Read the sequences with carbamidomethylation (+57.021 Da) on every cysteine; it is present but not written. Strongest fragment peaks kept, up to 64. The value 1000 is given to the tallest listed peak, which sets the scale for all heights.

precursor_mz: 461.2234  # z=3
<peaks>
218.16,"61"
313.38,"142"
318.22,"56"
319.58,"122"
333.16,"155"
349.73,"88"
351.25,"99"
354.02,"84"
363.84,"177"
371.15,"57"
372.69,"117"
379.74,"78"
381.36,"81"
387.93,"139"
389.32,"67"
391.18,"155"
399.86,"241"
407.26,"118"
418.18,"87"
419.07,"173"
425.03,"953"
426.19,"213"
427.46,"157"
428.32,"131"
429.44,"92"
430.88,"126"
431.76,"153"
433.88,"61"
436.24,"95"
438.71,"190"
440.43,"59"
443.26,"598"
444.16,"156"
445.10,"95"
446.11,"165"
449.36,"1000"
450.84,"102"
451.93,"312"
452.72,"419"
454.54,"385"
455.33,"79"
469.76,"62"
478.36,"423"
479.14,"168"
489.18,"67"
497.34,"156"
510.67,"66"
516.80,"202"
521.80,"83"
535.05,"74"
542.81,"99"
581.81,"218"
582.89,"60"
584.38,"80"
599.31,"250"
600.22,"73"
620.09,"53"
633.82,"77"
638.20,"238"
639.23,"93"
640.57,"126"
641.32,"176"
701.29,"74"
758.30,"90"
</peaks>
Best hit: KALIASCCSTDR - 0.99
PTMs: only the fixed ones
Formula: C54H96N18O20S2
Calculated mass: 1380.6490 Da
Error: -0.4 ppm
Protein match: Uncharacterized protein (CHLRE_04g217914v5, A0A2K3DTF4)
Position in protein: 353-364
Organism: Chlamydomonas reinhardtii
Precursor neutral mass: 1380.648 Da
Stretches of unproven order: K1-A5, T10-R12
Assigned peaks:
ion	m/z
b7++	372.69
y3	391.18
y6++	399.86
y7++	443.26
b8++	452.72
y8-H2O++	469.76
y4	478.36
b5	497.34
b6	584.38
y5	638.20
y5 M+1	639.23

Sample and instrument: Organism(s): Chlamydomonas reinhardtii. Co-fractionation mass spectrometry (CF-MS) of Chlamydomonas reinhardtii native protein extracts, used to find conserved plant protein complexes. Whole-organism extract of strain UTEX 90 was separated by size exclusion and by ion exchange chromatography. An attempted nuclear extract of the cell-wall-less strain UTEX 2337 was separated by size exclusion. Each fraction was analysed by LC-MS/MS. Recorded for this sample: run type: fraction series; strain: UTEX 2337 (cell wall-less); material: whole cells; extract: nuclear extract (CelLytic PN kit); method: size exclusion fractionation (BioSep-SEC-s4000), Orbitrap Fusion; fraction: 14. Enzyme: trypsin. The fragment scans are low resolution (about ±0.5 m/z).